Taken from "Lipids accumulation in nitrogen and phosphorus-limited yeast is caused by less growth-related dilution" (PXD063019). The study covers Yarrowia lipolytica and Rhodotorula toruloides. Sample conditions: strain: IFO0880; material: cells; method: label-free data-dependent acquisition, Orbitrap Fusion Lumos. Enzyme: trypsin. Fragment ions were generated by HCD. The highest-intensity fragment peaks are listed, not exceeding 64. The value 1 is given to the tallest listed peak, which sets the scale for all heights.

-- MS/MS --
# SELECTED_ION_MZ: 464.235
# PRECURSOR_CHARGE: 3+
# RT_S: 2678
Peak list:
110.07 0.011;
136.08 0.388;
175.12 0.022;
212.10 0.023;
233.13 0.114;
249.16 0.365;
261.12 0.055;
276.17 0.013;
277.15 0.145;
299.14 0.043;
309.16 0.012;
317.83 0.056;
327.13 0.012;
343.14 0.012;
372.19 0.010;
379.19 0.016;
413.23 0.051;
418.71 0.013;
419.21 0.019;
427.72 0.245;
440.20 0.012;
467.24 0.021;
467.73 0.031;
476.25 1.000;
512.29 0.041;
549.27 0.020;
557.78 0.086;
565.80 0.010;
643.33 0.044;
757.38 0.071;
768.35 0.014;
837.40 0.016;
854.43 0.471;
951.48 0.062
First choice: LYYPPNMVHTR
Probability correct: 0.99
Explained intensity: 99%
Cleavages seen: 9 of 10
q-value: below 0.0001
Source protein: BY PROTMAP: gi|472587746|gb|EMS25242.1| zinc finger, RING-type domain containing protein [Rhodosporidium toruloides NP11] gi|647398806|emb|CDR43040.1| RHTO0S07e07118g1_1 [Rhodosporidium toruloides] (FGENESH: predicted gene_7.226, A0A0K3CHL8)
Location: 200-210
Taxon: Rhodotorula toruloides
Annotation: 110.07 = Imm-H; 136.08 = Imm-Y; 175.12 = y1; 212.10 = internal PN; 233.13 = internal YP-CO; 249.16 = a2; 261.12 = internal YP; 276.17 = y2; 277.15 = b2; 299.14 = internal YY-CO; 309.16 = internal PPN; 317.83 = y8^3+; 327.13 = internal YY; 343.14 = internal PNM; 372.19 = y9^3+; 379.19 = y6^2+; 413.23 = y3; 418.71 = y7-H2O^2+; 419.21 = y7-NH3^2+; 427.72 = y7^2+; 467.24 = y8-H2O^2+; 467.73 = y8-NH3^2+; 476.25 = y8^2+; 512.29 = y4; 549.27 = b9-H2O^2+; 557.78 = y9^2+; 643.33 = y5; 757.38 = y6; 837.40 = y7-NH3; 854.43 = y7; 951.48 = y8